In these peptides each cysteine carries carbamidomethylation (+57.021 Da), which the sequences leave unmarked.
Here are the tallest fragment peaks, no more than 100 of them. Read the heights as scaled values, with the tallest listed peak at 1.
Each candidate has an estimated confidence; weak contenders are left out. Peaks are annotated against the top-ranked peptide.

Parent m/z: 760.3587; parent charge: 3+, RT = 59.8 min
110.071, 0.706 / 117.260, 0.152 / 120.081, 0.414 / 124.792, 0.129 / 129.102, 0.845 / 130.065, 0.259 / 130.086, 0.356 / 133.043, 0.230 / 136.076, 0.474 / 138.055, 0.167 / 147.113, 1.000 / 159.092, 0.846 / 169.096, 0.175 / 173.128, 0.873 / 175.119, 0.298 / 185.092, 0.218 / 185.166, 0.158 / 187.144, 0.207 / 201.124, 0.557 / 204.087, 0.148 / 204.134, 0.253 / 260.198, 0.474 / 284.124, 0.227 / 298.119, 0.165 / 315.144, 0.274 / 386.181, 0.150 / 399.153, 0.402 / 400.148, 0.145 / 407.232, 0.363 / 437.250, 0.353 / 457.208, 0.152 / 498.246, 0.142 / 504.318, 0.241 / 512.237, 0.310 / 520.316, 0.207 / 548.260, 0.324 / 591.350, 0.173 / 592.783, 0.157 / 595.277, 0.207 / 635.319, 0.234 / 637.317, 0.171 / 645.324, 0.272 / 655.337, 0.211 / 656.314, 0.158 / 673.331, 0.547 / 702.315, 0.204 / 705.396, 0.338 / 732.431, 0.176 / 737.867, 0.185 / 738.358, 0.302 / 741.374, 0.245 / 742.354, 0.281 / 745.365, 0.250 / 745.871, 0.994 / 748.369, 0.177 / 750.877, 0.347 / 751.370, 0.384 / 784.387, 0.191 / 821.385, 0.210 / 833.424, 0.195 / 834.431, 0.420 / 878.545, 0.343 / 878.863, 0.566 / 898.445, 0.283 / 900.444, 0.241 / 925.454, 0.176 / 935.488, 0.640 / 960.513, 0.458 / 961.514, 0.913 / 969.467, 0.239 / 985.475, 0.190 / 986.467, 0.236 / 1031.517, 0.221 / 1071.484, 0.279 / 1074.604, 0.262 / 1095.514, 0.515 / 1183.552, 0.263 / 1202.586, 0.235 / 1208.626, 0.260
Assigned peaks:
147.113	y1 +K
260.198	y2 +L
407.232	y3 +M(ox)
520.316	y4 +I
591.350	y5 +A
705.396	y6 +N
834.431	y7 +E
935.488	y8 +T
1095.514	y9 +C
548.260	y9(2+)
315.144	b2 +WQ
386.181	b3 +A
673.331	b6 +SSL
1071.484	b10
129.102	y1-H2O
130.086	y1-NH3
1031.517	y9-CH4SO
298.119	b2-NH3
656.314	b6-NH3
284.124	int(PAD)
399.153	int(PADD)
512.237	int(PADDL)
133.043	imm(C(cam))
159.092	imm(W)
Candidates, best first:
* WQASSLPADDLCTENAIM(ox)LK | 99%
Modified residues: oxidation on M18
Precursor mass error: -2.9 ppm
Share of listed intensity explained: 37%
Bond coverage: 13 of 19
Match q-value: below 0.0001
Precursor neutral mass: 2278.054 Da

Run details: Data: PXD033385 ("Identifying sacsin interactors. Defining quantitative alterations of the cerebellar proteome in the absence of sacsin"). The study's record names Homo sapiens and Mus musculus. Peptides were produced with trypsin as the protease. Acquired with HCD fragmentation.